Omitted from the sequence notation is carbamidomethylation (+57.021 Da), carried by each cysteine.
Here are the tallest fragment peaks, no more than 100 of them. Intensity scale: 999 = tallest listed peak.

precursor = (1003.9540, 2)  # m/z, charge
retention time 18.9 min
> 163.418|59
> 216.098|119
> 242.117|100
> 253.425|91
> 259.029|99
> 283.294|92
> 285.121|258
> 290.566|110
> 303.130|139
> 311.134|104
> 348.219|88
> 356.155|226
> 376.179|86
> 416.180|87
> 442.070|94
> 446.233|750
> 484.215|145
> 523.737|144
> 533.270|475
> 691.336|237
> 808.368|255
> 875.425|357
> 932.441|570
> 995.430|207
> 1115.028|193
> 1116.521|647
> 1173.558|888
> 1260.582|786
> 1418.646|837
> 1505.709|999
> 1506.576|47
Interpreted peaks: y4 = 446.233, y5 = 533.270, y7 = 691.336, y9 = 875.425, y10 = 932.441, y12 = 1116.521, y13 = 1173.558, y14 = 1260.582, y16 = 1418.646, y17 = 1505.709, b3 = 216.098, b4 = 303.130, y18-H2O^2 = 808.368, b4-H2O = 285.121, b5-H2O = 356.155, b6-H2O = 484.215, precursor-NH3^2 = 995.430
Best match: SGASAQSGTSGPSGPSGTSPSSR
Confidence: near certain
Elemental formula: C77H127N27O36
Mass error: -0.1 ppm
Intensity explained: 85%
Species: Plasmodium falciparum
Measured neutral mass: 2005.893 Da
Order not shown by the fragments: S1-A3, A5-Q6, G8-T9, P12-S13, P15-S16, G17-T18, P20-R23

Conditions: In terms of species, the sample is from Plasmodium falciparum 3D7. Saponin-lysed parasites; YnMyr-labelled proteins clicked to AzTB biotin, neutravidin-enriched, reduced, alkylated, on-bead trypsin digested, StageTip desalted; nanoLC C18 50 cm, Q Exactive DDA HCD, label-free quantification. Recorded for this sample: strain: 3D7; material: schizont-stage parasites (saponin-lysed infected erythrocytes); treatment: vehicle (DMSO); time: 11 hours labelling, 34 to 45 hours post-invasion; medium: RPMI 1640 with Albumax II; extract: YnMyr-labelled proteins, neutravidin enriched. Enzymatic digestion was performed using trypsin. The mass spectrometer used for acquisition was Q Exactive.